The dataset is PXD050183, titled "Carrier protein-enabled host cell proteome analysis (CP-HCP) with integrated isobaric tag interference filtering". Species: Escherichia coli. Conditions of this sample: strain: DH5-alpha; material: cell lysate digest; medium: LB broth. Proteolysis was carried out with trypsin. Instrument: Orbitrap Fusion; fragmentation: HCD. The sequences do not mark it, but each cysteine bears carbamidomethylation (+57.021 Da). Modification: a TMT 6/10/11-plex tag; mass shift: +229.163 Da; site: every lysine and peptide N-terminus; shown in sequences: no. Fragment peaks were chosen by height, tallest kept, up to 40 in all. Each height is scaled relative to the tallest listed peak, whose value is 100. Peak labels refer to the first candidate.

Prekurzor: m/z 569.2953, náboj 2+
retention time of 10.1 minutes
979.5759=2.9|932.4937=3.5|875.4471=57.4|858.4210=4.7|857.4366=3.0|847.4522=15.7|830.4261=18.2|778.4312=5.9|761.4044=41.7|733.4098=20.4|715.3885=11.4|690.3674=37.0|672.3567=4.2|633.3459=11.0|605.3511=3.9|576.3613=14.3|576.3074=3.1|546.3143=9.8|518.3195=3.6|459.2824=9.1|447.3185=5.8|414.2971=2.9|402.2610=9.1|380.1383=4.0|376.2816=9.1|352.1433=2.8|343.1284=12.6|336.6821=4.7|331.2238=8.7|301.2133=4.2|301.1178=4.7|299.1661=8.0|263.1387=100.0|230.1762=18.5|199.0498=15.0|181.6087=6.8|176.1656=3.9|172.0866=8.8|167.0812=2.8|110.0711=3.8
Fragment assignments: {"263.1387": "y2", "331.2238": "b1", "402.2610": "b2", "459.2824": "b3", "518.3195": "a4", "546.3143": "b4", "605.3511": "a5", "633.3459": "b5", "672.3567": "b6-H2O", "690.3674": "b6", "733.4098": "a7", "761.4044": "b7", "847.4522": "a8", "857.4366": "b8-H2O", "858.4210": "b8-NH3", "875.4471": "b8"}
Sequence: TAGSSGANPF
Conf.: 99%
Alternatives: nothing close
Molecular formula: C46[13C]4H77N12[15N]O17 | Mass error: +8.4 ppm | Explained intensity: 66% | Bond coverage: 8 of 9 | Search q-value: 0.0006 | Peptide ends: one end was not made by the enzyme | Residues whose order the peaks leave open: P9-F10